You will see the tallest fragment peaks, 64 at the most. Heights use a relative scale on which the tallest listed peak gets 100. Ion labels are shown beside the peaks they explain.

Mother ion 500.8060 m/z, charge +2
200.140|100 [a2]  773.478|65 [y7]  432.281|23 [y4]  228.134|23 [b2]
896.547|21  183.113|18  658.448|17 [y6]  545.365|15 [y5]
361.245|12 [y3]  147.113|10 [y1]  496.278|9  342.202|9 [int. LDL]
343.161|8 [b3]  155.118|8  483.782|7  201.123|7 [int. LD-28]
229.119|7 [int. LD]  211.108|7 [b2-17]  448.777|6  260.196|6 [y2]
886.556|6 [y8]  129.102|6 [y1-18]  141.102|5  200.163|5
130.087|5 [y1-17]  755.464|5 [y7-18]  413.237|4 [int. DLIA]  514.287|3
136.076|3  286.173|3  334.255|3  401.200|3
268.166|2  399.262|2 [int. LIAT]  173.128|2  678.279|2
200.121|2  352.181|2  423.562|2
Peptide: NLDLIATLK, probability 99%
Elemental formula: C45H81N11O14
Calculated mass: 999.5964 Da
Precursor mass error: +1.0 ppm
Share of listed intensity explained: 76%
Backbone bonds with an ion: 8 of 8
Protein: Serpin domain-containing protein (RvY_04665-1, A0A1D1V2B4)
Neutral mass: 999.597 Da

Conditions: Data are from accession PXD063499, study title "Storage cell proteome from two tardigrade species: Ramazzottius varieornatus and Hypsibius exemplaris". The study's record names Ramazzottius varieornatus and Hypsibius exemplaris. The sample: material: storage cells; treatment: starved 48 h. enzyme=trypsin. Instrument used: Orbitrap Exploris 480. Fragmentation used: HCD.